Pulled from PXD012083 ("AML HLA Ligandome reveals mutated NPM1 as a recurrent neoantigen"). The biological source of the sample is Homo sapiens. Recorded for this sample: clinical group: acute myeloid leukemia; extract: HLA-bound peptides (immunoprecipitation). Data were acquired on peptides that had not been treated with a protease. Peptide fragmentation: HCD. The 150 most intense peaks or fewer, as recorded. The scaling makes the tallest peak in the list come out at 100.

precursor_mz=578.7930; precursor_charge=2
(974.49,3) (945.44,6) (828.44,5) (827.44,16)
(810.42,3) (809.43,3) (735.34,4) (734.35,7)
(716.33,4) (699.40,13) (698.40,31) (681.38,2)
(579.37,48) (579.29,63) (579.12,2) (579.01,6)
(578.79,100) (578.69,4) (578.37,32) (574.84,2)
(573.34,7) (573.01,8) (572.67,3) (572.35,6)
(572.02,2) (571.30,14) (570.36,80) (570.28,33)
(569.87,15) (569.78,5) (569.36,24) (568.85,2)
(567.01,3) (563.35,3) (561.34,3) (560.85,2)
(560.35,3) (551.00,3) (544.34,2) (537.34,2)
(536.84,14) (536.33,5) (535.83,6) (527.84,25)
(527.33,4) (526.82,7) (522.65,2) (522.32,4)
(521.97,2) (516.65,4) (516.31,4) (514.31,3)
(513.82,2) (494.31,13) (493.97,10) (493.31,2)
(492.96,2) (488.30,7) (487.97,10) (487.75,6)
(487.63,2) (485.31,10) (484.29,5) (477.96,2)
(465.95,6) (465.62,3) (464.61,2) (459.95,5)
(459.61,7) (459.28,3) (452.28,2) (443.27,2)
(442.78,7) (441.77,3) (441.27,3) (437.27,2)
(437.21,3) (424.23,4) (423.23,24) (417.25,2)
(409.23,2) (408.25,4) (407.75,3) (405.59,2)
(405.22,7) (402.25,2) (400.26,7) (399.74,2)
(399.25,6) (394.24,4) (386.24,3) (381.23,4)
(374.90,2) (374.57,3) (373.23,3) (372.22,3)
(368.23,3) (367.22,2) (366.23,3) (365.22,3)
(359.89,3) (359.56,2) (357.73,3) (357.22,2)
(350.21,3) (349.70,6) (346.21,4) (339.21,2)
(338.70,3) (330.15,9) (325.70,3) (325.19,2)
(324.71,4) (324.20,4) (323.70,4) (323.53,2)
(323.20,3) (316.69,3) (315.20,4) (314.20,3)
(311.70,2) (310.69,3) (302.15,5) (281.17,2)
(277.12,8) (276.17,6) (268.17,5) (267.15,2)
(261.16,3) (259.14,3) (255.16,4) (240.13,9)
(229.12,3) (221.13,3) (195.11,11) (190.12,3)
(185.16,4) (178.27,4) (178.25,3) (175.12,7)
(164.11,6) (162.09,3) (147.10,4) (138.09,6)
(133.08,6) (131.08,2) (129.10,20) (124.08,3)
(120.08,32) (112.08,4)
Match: (pyro)-QAFEKFFTR
Match confidence: 99%
Modifications: cyclisation to pyroglutamate on the N-terminus
Chemical formula: C56H77N13O14
Calculated mass: 1155.5713 Da
Intensity explained: 35%
Cleavages seen: 6 of 8
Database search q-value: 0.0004
From protein: DNA helicase MCM8 (MCM8, Q9UJA3)
Location: 97-105
Ions assigned: 175.12 is y1, 276.17 is y2, 423.23 is y3, 698.40 is y5, 349.70 is y5^2, 827.44 is y6, 974.49 is y7, 487.75 is y7^2, 330.15 is b3, 734.35 is b6, 259.14 is y2-NH3, 405.22 is y3-H2O, 681.38 is y5-NH3, 809.43 is y6-H2O, 810.42 is y6-NH3, 716.33 is b6-H2O, 302.15 is a3, 569.78 is p-H2O^2, 570.28 is p-NH3^2, 578.79 is p^2, 120.08 is F immonium, 424.23 is y3+i, 579.29 is p^2+i, 699.40 is y5+i, 828.44 is y6+i